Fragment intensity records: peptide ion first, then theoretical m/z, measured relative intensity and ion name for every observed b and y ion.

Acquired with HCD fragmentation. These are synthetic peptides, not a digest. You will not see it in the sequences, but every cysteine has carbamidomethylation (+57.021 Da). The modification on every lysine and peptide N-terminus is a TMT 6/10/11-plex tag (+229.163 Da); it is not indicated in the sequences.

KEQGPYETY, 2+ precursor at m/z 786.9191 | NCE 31
[182.081, 4] y1, [283.129, 5] y2, [451.279, 12] b4^2+, [499.805, 9] b5^2+, [581.337, 28] b6^2+, [587.428, 5] b1, [645.858, 100] b7^2+, [672.288, 3] y5
[696.382, 48] b8^2+, [716.471, 8] b2, [729.309, 2] y6, [844.529, 9] b3, [857.368, 1] y7, [901.551, 9] b4, [1161.667, 4] b6, [1290.709, 5] b7

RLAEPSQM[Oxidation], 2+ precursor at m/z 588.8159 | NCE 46
[166.053, 59] y1, [350.221, 98] b4^2+, [386.271, 57] b1, [398.748, 81] b5^2+, [442.264, 46] b6^2+, [499.355, 20] b2, [570.393, 33] b3, [699.435, 100] b4
[796.488, 9] b5, [883.520, 22] b6

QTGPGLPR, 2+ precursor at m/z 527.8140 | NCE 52
[175.119, 77] y1, [270.169, 5] y5^2+, [272.172, 63] y2, [358.229, 82] b1, [385.256, 7] y3, [442.277, 8] y4, [459.276, 35] b2, [516.298, 100] b3
[539.330, 18] y5, [596.352, 20] y6, [613.351, 17] b4, [670.372, 77] b5, [697.399, 13] y7, [783.456, 5] b6

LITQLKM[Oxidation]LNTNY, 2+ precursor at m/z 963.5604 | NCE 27
[296.124, 4] y2, [343.254, 38] b1, [397.172, 2] y3, [456.338, 42] b2, [511.215, 4] y4, [557.386, 18] b3, [578.397, 18] b6^2+, [651.915, 19] b7^2+
[685.445, 23] b4, [708.457, 38] b8^2+, [765.478, 64] b9^2+, [771.334, 5] y6, [798.529, 27] b5, [816.002, 57] b10^2+, [873.023, 100] b11^2+, [1128.592, 18] y7
[1155.786, 17] b6, [1241.676, 12] y8, [1302.822, 4] b7, [1369.735, 10] y9, [1415.906, 7] b8, [1470.782, 27] y10, [1583.866, 20] y11

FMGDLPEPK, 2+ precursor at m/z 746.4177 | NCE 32
[376.276, 5] y1, [377.239, 24] b1, [473.328, 100] y2, [508.279, 14] b2, [565.301, 5] b3, [602.371, 4] y3, [680.328, 98] b4, [699.424, 56] y4
[793.412, 42] b5, [812.508, 44] y5, [890.464, 4] b6, [927.535, 4] y6, [984.556, 12] y7, [1019.507, 40] b7, [1115.597, 16] y8

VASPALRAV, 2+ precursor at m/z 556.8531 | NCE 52
[118.086, 7] y1, [189.123, 8] y2, [329.239, 51] b1, [345.224, 8] y3, [400.276, 48] b2, [458.309, 6] y4, [462.795, 1] b7^2+, [487.308, 100] b3
[529.346, 3] y5, [584.361, 5] b4, [626.398, 10] y6, [655.398, 37] b5, [713.430, 4] y7, [768.482, 4] b6, [784.468, 9] y8

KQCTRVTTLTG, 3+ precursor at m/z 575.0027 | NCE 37
[177.087, 100] y2, [290.171, 3] y3, [294.218, 22] b1^2+, [358.247, 12] b2^2+, [438.262, 15] b3^2+, [488.786, 13] b4^2+, [566.837, 16] b5^2+, [587.428, 8] b1
[616.371, 8] b6^2+, [666.895, 14] b7^2+, [717.419, 79] b8^2+, [747.436, 19] y7, [773.961, 31] b9^2+, [848.484, 3] y8, [1008.514, 4] y9, [1136.573, 10] y10